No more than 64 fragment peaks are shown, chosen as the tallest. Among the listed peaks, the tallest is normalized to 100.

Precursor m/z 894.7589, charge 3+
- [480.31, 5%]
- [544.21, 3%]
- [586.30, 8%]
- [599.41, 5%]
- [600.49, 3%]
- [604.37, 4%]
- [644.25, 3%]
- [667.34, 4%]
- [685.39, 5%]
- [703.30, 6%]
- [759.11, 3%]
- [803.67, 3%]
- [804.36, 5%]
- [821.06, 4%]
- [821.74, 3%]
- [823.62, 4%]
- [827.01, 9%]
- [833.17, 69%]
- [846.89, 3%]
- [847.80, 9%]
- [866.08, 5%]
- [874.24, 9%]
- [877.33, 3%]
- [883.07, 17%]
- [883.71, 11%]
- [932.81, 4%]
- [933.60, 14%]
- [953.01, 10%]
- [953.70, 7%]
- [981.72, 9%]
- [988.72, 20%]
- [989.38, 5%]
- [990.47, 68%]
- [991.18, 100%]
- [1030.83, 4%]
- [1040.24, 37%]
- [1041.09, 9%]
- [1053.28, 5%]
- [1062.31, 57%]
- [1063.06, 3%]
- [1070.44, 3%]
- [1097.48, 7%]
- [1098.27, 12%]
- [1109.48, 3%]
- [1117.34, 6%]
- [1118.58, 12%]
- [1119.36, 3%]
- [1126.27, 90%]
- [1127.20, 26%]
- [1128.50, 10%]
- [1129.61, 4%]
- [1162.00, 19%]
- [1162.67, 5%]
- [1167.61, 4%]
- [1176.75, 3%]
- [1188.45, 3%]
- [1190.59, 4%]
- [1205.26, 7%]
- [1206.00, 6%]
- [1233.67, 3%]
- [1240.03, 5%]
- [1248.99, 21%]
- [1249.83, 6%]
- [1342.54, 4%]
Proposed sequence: no peptide assigned

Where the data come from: Species listed for the study: Bathymodiolus thermophilus and Bathymodiolus azoricus. Sample details: material: gill tissue. The enzyme used for digestion was trypsin. Fragment tolerance: 0.5 m/z.